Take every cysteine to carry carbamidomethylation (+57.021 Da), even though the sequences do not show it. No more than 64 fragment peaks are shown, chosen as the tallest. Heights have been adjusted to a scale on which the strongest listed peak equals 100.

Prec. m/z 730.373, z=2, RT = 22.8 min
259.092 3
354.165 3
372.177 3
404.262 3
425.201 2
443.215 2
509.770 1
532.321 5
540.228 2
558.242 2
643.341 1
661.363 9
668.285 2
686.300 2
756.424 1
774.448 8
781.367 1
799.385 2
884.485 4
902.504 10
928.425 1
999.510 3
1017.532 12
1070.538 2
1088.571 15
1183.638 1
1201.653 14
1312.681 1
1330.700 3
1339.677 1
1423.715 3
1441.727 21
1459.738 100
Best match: EELADQLEQTKR
ID confidence: 99%
Chemical formula: C60H102N18O24
Monoisotopic mass: 1458.7314 Da
Explained intensity: 85%
Bond coverage: 9 of 11
Species: Mus musculus
Precursor neutral mass: 1458.731 Da
Explained peaks: 259.092 = b2, 354.165 = b3-H2O, 372.177 = b3, 404.262 = y3, 425.201 = b4-H2O, 443.215 = b4, 532.321 = y4, 540.228 = b5-H2O, 558.242 = b5, 661.363 = y5, 668.285 = b6-H2O, 686.300 = b6, 774.448 = y6, 781.367 = b7-H2O, 799.385 = b7, 902.504 = y7, 928.425 = b8, 1017.532 = y8, 1088.571 = y9, 1183.638 = y10-H2O, 1201.653 = y10, 1312.681 = y11-H2O, 1330.700 = y11, 1459.738 = prec

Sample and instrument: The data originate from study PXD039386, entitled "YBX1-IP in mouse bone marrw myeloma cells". Sample source (organism): Mus musculus. Recorded for this sample: material: bone marrow myeloma cells; treatment: immunoprecipitation with anti-YBX1 antibody; extract: YBX1 immunoprecipitate, in-gel trypsin digest. Digestion enzyme: trypsin. MS2 spectra: CID, acquired on Q Exactive HF.